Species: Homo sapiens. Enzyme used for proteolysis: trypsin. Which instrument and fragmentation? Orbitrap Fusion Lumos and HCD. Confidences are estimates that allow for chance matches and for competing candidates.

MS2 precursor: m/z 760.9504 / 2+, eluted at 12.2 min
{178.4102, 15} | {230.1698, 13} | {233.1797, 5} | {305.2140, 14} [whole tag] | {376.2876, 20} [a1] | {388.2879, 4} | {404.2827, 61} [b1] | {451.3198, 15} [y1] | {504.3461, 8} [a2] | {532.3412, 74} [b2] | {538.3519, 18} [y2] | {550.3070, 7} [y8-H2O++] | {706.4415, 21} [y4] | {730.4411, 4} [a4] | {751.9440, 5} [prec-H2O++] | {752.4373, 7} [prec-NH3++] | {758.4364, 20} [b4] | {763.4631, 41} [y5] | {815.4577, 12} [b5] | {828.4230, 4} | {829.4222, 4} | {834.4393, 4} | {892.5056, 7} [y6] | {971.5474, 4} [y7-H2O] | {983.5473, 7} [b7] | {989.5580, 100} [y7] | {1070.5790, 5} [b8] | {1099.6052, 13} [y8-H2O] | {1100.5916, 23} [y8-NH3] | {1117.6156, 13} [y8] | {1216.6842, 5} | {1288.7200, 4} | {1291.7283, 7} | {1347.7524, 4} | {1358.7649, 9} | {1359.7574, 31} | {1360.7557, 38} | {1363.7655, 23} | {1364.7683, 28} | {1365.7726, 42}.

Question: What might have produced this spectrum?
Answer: [TMTpro]-VQPEGPASK[TMTpro]
Chance of being right: 99%

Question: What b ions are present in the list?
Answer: b1, b2, b4, b5, b7 and b8.

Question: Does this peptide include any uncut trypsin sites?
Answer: Zero.